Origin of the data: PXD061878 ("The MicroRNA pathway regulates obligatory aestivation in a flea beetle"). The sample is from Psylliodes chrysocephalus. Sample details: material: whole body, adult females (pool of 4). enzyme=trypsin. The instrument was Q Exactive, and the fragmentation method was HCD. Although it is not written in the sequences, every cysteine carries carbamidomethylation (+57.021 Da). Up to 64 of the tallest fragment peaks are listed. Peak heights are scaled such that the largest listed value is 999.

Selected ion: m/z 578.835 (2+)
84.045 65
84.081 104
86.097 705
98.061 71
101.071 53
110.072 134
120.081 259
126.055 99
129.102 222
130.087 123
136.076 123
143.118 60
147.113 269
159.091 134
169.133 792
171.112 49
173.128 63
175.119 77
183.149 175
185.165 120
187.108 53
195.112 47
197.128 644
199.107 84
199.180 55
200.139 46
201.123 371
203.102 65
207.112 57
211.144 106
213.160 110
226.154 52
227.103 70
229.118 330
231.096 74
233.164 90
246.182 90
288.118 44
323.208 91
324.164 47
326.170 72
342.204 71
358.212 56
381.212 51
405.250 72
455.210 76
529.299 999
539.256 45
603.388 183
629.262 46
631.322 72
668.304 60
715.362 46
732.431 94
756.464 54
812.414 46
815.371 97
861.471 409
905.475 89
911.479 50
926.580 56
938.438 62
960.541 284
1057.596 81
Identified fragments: 84.045: imm. E-H2O, 84.081: imm. K-NH3, 86.097: imm. L/I, 120.081: imm. F, 129.102: y(1)-H2O, 130.087: y(1)-NH3, 147.113: y(1), 169.133: a(2), 183.149: internal PL-CO, 197.128: b(2), 199.107: internal EP-CO, 201.123: internal VE-CO, 211.144: internal PL, 227.103: internal EP, 229.118: internal VE, 246.182: y(2), 326.170: internal PVE, 358.212: internal PLF, 455.210: internal PVEE, 529.299: y(9)^2, 603.388: y(5), 732.431: y(6), 861.471: y(7), 911.479: b(8), 960.541: y(8), 1057.596: y(9)
Peptide call: VPVEEPLFVK
Probability: 99%
Elemental formula: C56H89N11O15
Monoisotopic mass: 1155.6540 Da
Intensity explained: 71%
Bond coverage: 7 of 9
Species: Psylliodes chrysocephalus
Observed mass: 1155.655 Da